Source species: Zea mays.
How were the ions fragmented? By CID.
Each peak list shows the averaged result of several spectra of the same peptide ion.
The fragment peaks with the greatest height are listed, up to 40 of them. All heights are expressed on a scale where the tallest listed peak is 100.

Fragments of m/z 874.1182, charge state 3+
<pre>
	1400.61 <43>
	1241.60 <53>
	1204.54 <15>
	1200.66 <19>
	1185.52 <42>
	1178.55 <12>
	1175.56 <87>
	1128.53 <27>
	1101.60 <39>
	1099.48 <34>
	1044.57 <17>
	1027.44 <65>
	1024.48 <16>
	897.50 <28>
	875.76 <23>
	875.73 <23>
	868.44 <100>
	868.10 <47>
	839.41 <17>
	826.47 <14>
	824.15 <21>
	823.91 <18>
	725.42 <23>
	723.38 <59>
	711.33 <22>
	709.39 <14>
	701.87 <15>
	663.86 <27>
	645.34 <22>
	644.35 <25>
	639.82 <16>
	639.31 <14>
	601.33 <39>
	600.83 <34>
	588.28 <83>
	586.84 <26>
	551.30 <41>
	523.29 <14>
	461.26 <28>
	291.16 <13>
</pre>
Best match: RVDIIGATAFGVSGTPADC(+57.02)ASLGISGK
ID confidence: very likely
Mods: carbamidomethylation on C19 | Chemical formula: C112H186N32O38S | Order not shown by the fragments: R1-A7, G14-T15, P16-L22, G23-I24, S25-K27
Annotation: 868.44 precursor-NH3(3+) | 1175.56 y12 | 588.28 y12(2+) | 723.38 b15(2+) | 868.10 precursor-H2O(3+) | 551.30 b11(2+) | 601.33 b12(2+) 13C | 1101.60 b11 | 600.83 b12(2+) | 461.26 y5 | 897.50 b9 | 663.86 b14-H2O(2+) | 644.35 b13(2+) | 725.42 b7 | 1200.66 b12 | 1044.57 b10 | 826.47 b8 | 291.16 y3